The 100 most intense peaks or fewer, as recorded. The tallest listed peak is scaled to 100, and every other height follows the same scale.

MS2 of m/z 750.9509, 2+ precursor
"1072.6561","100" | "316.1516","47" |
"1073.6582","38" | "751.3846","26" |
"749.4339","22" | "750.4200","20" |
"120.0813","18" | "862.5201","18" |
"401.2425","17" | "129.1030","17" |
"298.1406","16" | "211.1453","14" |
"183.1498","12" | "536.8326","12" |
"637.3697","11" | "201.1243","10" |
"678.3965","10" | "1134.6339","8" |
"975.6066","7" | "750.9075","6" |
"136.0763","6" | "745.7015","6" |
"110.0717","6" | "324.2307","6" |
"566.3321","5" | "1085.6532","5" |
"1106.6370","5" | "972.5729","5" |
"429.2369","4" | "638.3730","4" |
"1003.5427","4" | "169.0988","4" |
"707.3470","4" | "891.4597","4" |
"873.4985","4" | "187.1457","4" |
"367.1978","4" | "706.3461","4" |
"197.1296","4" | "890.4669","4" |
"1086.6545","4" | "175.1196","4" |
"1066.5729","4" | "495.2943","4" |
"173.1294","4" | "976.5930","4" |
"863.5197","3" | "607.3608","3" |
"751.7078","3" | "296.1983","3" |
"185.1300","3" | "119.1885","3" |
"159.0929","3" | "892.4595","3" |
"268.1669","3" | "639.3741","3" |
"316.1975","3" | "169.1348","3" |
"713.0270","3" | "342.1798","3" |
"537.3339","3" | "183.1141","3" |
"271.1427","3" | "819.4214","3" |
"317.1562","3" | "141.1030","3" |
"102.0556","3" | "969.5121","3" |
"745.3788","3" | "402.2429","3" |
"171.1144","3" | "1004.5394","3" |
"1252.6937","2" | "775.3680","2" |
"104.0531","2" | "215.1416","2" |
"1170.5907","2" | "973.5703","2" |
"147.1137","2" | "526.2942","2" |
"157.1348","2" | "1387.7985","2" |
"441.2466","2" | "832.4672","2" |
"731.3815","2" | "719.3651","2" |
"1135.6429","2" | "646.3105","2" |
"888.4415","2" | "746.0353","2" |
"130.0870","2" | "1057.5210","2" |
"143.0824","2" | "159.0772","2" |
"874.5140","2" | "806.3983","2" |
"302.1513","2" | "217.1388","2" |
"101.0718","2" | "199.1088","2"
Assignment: LSDIPLLAATFLAR, 0.99
PTMs: none; Monoisotopic mass: 1499.8712 Da; Matched intensity: 54%; Bonds covered: 9 of 13; Protein match: Sigma-54 dependent transcriptional regulator/response regulator (DVU_0946, Q72DI3); Protein positions: 322-335; Organism: Nitratidesulfovibrio vulgaris; Observed mass: 1499.887 Da
Assignments:
  120.0813 Imm-F
  143.0824 int. AA
  157.1348 int. LA-CO
  173.1294 a2
  175.1196 y1
  183.1141 b2-H2O
  183.1498 int. IP-CO
  185.1300 int. LA
  201.1243 b2
  211.1453 int. IP
  298.1406 b3-H2O
  316.1516 b3
  317.1562 b3 iso1
  324.2307 int. IPL
  401.2425 a4
  402.2429 a4 iso1
  429.2369 b4
  526.2942 b5
  536.8326 y10²⁺
  537.3339 y10²⁺ iso1
  607.3608 y5
  678.3965 y6
  862.5201 y8
  863.5197 y8 iso1
  975.6066 y9
  1072.6561 y10
  1073.6582 y10 iso1
  1387.7985 y13

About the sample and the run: Species listed for the study: Nitratidesulfovibrio vulgaris str. Hildenborough and Methanococcus maripaludis S2. Recorded for this sample: material: whole cells; medium: CCMA medium, anaerobic, 37 °C; time: stationary phase. The protease used was trypsin. The fragmentation method was HCD, and the measurements were made on Orbitrap Exploris 480.